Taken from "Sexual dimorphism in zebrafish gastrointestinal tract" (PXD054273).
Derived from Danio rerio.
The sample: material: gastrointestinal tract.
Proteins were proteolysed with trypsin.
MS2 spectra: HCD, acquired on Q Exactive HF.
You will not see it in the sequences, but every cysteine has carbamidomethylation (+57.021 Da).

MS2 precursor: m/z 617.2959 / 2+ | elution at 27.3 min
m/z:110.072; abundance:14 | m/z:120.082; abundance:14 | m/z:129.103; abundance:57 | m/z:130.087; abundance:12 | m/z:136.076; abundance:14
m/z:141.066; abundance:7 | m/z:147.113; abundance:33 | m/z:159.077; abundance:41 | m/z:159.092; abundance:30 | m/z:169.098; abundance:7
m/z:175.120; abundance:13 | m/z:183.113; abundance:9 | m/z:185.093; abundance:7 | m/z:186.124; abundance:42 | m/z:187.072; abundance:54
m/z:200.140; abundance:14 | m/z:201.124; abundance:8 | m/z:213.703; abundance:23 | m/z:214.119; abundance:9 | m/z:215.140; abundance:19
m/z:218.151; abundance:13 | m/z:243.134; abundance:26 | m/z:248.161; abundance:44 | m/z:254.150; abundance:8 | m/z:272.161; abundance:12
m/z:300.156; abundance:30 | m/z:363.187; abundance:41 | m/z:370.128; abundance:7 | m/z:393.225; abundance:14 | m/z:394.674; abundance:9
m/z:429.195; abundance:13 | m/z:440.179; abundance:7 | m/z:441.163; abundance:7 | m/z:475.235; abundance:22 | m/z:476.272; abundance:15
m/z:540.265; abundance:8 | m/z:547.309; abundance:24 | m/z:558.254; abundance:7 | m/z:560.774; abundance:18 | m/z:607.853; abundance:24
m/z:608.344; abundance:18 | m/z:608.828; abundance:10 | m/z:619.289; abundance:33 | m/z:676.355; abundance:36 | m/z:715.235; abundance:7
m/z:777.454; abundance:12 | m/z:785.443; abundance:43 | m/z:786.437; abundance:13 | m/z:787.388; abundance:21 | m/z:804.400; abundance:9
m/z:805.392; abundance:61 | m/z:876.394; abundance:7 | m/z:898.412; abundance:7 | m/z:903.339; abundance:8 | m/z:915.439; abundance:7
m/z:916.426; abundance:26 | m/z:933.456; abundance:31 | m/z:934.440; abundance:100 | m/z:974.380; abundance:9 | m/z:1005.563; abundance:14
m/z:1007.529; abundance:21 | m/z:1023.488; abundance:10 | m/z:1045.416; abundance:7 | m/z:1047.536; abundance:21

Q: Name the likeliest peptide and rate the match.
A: DAIEQ(+0.98)EAIDTK (0.99)

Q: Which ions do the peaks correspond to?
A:
147.113: y1
248.161: y2
363.187: y3
476.272: y4
547.309: y5
676.355: y6
805.392: y7
934.440: y8
187.072: b2
300.156: b3
429.195: b4
129.103: y1-H2O
130.087: y1-NH3
787.388: y7-H2O
916.426: y8-H2O
159.077: a2
272.161: a3
215.140: int(IE-CO)
243.134: int(IE)